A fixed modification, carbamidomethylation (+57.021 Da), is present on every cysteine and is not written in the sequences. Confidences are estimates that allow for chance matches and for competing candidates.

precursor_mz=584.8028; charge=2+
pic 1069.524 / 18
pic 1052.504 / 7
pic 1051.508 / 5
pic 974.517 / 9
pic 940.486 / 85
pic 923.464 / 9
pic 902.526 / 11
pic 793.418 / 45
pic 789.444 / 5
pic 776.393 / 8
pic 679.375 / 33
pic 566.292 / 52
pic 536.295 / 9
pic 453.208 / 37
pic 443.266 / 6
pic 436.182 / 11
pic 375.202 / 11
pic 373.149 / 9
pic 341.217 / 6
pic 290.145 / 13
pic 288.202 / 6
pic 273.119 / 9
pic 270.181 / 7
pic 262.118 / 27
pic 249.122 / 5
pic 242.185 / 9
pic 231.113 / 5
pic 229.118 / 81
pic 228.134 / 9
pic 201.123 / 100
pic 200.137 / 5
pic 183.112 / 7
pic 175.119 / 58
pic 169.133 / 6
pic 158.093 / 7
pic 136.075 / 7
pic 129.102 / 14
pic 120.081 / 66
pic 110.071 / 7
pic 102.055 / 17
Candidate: VEFNLLYDR
Estimated probability: 99%
Modified residues: none; Theoretical neutral mass: 1167.5924 Da; Error: -1.2 ppm; Intensity explained: 86%; Source protein: Oxygen-dependent coproporphyrinogen-III oxidase, mitochondrial (CPOX, P36551); Location: 393-401; Measured neutral mass: 1167.591 Da; Residues the ladder does not order: none
Labelled peaks:
imm(E)	102.055
imm(F)	120.081
imm(Y)	136.075
y1-NH3	158.093
y1	175.119
internal NL-CO	200.137
a2	201.123
internal NL	228.134
b2	229.118
internal FN	262.118
y2-NH3	273.119
y2	290.145
internal NLL	341.217
internal FNL	375.202
y3-NH3	436.182
y3	453.208
y4	566.292
y5	679.375
y6-NH3	776.393
y6	793.418
y7-NH3	923.464
y7	940.486
y8-H2O	1051.508
y8-NH3	1052.504
y8	1069.524

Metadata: In terms of species, the sample is from Homo sapiens. Experimental condition: run type: fraction series; strain: HCCLM3; material: cells; health: hepatocellular carcinoma; method: Q Exactive, data-dependent LC-MS/MS. Dissociation method: HCD.